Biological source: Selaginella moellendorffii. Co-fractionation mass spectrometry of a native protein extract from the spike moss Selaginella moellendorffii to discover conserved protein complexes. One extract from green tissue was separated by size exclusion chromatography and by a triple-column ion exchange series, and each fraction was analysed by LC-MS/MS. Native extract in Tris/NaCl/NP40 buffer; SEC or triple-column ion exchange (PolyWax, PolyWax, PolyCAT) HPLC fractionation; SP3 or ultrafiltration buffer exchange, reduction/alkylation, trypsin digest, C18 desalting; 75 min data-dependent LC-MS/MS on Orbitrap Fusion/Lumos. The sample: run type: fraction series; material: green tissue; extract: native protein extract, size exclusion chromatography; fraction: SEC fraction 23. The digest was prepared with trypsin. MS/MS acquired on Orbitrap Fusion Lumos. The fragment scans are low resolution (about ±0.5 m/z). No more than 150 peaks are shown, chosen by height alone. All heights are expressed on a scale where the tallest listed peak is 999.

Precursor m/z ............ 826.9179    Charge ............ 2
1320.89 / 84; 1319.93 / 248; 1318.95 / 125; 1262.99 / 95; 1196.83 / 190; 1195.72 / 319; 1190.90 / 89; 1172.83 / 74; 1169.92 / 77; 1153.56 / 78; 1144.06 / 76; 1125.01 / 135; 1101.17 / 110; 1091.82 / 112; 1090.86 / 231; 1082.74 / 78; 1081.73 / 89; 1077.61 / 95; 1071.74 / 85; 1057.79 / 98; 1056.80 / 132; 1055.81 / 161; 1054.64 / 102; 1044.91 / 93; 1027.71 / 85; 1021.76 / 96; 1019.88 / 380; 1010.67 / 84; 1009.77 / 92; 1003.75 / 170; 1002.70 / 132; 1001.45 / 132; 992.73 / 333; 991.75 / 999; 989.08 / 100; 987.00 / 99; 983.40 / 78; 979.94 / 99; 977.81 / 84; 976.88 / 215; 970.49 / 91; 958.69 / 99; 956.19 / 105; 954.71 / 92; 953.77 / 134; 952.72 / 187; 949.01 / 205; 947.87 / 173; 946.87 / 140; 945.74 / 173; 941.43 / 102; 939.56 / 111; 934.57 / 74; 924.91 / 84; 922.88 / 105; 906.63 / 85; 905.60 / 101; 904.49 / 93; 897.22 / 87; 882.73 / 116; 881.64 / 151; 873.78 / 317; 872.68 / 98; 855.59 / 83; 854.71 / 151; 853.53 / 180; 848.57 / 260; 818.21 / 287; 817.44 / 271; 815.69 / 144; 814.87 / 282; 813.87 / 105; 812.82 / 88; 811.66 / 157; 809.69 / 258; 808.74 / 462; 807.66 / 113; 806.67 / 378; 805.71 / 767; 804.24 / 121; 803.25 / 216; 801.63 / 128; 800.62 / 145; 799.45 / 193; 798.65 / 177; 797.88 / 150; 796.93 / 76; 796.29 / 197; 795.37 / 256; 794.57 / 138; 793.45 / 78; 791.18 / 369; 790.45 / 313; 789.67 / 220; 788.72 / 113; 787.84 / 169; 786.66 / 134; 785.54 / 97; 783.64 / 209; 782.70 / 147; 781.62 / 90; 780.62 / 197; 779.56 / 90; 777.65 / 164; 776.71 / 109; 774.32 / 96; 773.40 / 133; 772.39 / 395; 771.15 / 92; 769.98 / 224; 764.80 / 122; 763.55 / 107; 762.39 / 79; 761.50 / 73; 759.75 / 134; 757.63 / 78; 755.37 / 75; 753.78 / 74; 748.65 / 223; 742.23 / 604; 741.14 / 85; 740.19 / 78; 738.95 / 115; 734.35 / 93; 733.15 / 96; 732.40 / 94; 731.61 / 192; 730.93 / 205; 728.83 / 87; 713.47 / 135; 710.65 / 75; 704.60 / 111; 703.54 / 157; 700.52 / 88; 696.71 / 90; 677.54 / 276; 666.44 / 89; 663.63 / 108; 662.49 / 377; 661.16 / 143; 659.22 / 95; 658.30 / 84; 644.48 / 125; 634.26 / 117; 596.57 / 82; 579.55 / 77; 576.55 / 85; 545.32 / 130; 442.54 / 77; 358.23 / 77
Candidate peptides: {"GLYGGDVWGATLQSTK": "99%"}
Modifications: none
Formula: C74H113N19O24
Theoretical neutral mass: 1651.8206 Da
Mass error: +0.4 ppm
Matched intensity: 26%
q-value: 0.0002
Precursor neutral mass: 1651.821 Da
What each peak is: y5 (576.55); b7-18 (644.48); b7 (662.49); b7 isotope (663.63); y6 (677.54); y7-17 (731.61); y14^2+ (742.23); y7 (748.65); y8 (805.71); y8 isotope (806.67); parent-18^2+ (818.21); b8 (848.57); b9 (905.60); b10-18 (958.69); y9 (991.75); y9 isotope (992.73); b11 (1077.61); y10 (1090.86); y10 isotope (1091.82); b12-18 (1172.83); y13 (1319.93); y13 isotope (1320.89)